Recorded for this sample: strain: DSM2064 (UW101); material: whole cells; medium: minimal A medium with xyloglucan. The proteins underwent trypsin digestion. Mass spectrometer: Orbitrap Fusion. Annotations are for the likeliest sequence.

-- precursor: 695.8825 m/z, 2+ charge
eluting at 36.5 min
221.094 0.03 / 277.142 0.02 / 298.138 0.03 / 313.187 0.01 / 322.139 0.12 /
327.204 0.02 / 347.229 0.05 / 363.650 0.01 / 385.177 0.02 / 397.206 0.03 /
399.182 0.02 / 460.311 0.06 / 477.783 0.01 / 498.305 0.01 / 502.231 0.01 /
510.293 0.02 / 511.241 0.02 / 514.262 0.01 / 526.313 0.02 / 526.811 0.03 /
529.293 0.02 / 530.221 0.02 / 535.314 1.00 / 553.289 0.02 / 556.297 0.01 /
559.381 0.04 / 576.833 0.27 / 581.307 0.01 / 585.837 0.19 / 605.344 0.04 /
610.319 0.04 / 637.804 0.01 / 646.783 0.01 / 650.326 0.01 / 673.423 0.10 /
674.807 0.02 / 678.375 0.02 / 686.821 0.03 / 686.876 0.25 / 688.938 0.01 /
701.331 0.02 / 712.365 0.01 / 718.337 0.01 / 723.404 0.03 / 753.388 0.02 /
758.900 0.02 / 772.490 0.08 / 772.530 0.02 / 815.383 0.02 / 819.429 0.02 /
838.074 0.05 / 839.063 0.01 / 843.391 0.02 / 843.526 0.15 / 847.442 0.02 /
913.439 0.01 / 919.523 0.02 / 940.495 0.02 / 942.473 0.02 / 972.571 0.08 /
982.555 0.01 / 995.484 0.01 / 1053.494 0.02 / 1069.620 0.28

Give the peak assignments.
347.229 [y3 +LSK]; 460.311 [y4 +L]; 559.381 [y5 +V]; 673.423 [y6 +N]; 772.490 [y7 +V]; 843.526 [y8 +A]; 972.571 [y9 +E]; 1069.620 [y10 +P]; 535.314 [y10^2]; 585.837 [y11^2 +T]; 221.094 [b2 +YG]; 322.139 [b3 +T]; 718.337 [b7]; 477.783 [y9-H2O^2]; 526.313 [y10-H2O^2]; 576.833 [y11-H2O^2]; 605.344 [y12-H2O^2]; 530.221 [b5-H2O]; 913.439 [b9-H2O]; 686.876 [prec-H2O^2]; 298.138 [internal PEA]; 313.187 [internal VNV]; 327.204 [internal NVL]; 397.206 [internal PEAV]; 610.319 [internal PEAVNV]

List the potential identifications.
YGTPEAVNVLLSK (0.99)

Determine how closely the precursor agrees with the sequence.
Compared with the calculated m/z (695.8825), the error amounts to 0.0 ppm.

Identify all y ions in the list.
y3, y4, y5, y6, y7, y8, y9, y10 and y11.

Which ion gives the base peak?
The ion at m/z 535.314 is y10^2, corresponding to the last 10 residues (PEAVNVLLSK), charge 2+.